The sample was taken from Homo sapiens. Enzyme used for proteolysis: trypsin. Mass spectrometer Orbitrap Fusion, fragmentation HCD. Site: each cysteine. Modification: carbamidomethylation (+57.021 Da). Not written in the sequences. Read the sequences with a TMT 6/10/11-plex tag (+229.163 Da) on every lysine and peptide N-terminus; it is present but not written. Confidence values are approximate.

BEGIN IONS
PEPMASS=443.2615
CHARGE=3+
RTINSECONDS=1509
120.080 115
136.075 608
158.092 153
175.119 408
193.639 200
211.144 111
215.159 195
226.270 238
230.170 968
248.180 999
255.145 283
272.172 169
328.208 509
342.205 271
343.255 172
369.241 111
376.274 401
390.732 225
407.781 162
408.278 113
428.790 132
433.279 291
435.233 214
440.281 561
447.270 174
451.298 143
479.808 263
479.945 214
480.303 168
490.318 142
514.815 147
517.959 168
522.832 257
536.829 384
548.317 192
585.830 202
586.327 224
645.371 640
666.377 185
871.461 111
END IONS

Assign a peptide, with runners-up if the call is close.
1. RAPEPLYPR (0.99)

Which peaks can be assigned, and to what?
| m/z | ion |
|---|---|
| 175.12 | y1 |
| 272.17 | y2 |
| 435.23 | y3 |
| 548.32 | y4 |
| 645.37 | y5 |
| 871.46 | y7 |
| 193.64 | b1²⁺ |
| 342.21 | b4²⁺ |
| 390.73 | b5²⁺ |
| 447.27 | b6²⁺ |
| 158.09 | y1-NH3 |
| 255.15 | y2-NH3 |
| 440.28 | b2-NH3 |
| 666.38 | b4-NH3 |
| 136.08 | immonium Y |
| 230.17 | cleaved tag |